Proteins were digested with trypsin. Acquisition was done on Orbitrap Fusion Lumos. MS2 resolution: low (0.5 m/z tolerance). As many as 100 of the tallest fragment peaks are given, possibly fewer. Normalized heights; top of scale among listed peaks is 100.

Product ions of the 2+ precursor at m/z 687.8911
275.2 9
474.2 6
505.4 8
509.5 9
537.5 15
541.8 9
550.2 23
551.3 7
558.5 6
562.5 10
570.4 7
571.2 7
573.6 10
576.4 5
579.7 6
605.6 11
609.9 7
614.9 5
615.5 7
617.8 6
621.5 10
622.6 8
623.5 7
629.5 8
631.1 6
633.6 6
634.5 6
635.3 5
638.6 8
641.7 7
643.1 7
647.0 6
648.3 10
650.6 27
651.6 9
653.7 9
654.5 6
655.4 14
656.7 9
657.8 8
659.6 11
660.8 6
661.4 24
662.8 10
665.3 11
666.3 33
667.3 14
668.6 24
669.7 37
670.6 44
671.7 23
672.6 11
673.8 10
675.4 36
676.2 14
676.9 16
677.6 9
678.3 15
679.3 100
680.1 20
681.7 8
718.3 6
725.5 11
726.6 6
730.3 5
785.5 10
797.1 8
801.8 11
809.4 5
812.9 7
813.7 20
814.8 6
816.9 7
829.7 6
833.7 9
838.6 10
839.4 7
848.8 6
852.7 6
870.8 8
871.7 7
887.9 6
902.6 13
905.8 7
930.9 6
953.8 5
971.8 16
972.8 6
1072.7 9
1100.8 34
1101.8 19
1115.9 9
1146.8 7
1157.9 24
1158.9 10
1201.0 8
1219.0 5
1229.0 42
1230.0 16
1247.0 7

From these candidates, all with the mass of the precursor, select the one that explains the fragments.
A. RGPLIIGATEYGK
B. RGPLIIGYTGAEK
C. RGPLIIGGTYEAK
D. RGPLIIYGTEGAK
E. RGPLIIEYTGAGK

D
b and y ions that find a matching peak: 9 for A, 13 for B, 11 for C, 18 for D and 11 for E.

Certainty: 99%
Peak labels: y3 (275.2), y5 (505.4), a5 (509.5), b5 (537.5), y6 (562.5), b6-NH3 (633.6), b6 (650.6), b6 isotope (651.6), prec-H2O(2+) (679.3), y7 (725.5), y7 isotope (726.6), b7 (813.7), b7 isotope (814.8), y8 (838.6), b8-H2O (852.7), b8 (870.8), b9 (971.8), b9 isotope (972.8), b10 (1100.8), b10 isotope (1101.8), b11 (1157.9), b11 isotope (1158.9), b12 (1229.0), b12 isotope (1230.0)